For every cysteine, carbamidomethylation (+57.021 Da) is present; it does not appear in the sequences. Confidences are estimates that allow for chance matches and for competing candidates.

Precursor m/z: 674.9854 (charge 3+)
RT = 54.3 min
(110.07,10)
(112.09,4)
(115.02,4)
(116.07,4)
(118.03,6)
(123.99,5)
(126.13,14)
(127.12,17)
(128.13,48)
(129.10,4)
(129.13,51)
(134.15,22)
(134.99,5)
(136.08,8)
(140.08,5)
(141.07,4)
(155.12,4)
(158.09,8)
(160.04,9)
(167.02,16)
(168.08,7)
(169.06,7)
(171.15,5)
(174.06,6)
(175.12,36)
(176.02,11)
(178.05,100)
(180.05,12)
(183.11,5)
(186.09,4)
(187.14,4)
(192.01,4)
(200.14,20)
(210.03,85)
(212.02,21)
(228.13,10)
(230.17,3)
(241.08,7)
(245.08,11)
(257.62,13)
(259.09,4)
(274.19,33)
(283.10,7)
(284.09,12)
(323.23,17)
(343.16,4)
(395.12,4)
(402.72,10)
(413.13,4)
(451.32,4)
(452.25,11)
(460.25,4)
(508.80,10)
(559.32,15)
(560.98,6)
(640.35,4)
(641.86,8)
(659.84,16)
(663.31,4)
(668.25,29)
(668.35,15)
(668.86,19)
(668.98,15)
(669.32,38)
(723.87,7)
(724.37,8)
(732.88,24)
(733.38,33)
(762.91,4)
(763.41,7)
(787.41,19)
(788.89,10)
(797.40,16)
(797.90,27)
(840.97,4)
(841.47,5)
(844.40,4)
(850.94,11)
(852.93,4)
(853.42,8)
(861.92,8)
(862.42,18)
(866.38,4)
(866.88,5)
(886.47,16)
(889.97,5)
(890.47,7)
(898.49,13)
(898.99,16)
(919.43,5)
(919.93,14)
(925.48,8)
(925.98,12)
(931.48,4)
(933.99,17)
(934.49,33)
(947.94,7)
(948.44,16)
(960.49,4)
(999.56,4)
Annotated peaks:
ion	m/z
precursor-NH3+++	669.32
y1+	175.12
y2+	274.19
y12++ isotope	733.38
y13++ isotope	797.90
y12++	732.88
y11++ isotope	668.86
y7-NH3+	787.41
y13++	797.40
y8-NH3+	886.47
y11-NH3++	659.84
y11++	668.35
y10++	559.32
precursor-H2O+++	668.98
b3-NH3+	284.09
y8++	452.25
y7++	402.72
y9++	508.80
y12-H2O++ isotope	724.37
y14++	861.92
a2+	158.09
b2-H2O+	168.08
b2-NH3+	169.06
y12-H2O++	723.87
b3-H2O+	283.10
y16++	947.94
b15-NH3++	866.88
y15++	919.43
y9-NH3+	999.56
Imm-R-NH3	112.09
y4+	460.25
b15-H2O++	866.38
b4-NH3+	413.13
b2+	186.09
What it could be:
- QGDEEEW[+31.9898]TIVSTRGEVR (probable)
PTMs: dioxidation on W7
Elemental formula: C83H131N25O34
Theoretical neutral mass: 2021.9290 Da
Precursor mass error: +2.6 ppm
Intensity explained: 35%
Backbone bonds with an ion: 13 of 16
Protein match: Titin (Ttn, A2ASS6)
Location: 28996-29012
Species: Mus musculus
Measured neutral mass: 2021.934 Da
Residues whose order the peaks leave open: S11-R13, G14-E15

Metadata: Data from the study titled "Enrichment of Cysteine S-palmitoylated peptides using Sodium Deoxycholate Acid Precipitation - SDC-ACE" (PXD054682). Species in the dataset: Acyrthosiphon pisum and Mus musculus. Experimental condition: material: tissue membrane protein fraction (pooled TMT mix of six tissues); tmt channels: kidney, heart, brain, liver, brown adipose tissue, white adipose tissue (2 replicates each), tissue mixture; extract: SDC-ACE enriched de-palmitoylated peptides; method: TMTpro labelling, high pH RP fractionation, Orbitrap Exploris 480, HCD; fraction: high pH fraction 01. Peptides were produced with trypsin as the protease. Dissociation method: HCD.